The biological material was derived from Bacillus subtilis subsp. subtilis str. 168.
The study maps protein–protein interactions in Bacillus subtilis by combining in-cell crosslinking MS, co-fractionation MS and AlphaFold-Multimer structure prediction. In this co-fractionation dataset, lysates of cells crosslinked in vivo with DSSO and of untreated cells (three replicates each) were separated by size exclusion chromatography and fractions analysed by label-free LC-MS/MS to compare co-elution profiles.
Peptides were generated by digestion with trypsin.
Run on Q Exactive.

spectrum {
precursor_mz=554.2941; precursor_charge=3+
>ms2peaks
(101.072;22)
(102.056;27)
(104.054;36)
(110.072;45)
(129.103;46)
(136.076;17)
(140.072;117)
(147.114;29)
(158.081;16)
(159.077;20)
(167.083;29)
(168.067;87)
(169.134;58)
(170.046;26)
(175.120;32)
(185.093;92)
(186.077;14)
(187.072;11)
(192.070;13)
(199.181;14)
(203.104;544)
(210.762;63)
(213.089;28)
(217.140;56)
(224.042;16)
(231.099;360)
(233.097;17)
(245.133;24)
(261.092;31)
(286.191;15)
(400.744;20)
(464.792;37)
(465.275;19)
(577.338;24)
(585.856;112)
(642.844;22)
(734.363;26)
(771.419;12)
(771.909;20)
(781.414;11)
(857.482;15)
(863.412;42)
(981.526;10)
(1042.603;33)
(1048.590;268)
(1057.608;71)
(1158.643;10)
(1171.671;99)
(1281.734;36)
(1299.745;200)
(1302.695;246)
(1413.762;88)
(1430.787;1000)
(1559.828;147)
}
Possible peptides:
1. TEMEIERNELLRK: confident
PTMs: none; Formula: C69H121N21O24S; Precursor mass error: -0.6 ppm; Matched intensity: 64%; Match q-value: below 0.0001; From protein: UvrABC system protein B (uvrB, P37954); Organism: Bacillus subtilis; Precursor neutral mass: 1659.860 Da; Order taken from the database: R7-R12
Assignments: y1 147.114, y7 2+ 464.792, y8 1057.608, y9 2+ 585.856, y10 1299.745, y11 1430.787, y12 1559.828, b2 231.099, y1-H2O 129.103, y2-NH3 286.191, y9-NH3 2+ 577.338, y10-H2O 1281.734, y11-NH3 1413.762, y12-H2O 2+ 771.419, y12-NH3 2+ 771.909, b2-H2O 213.089, a2 203.104, internal EM-CO 233.097, internal EM 261.092, Imm-E 102.056, Imm-M 104.054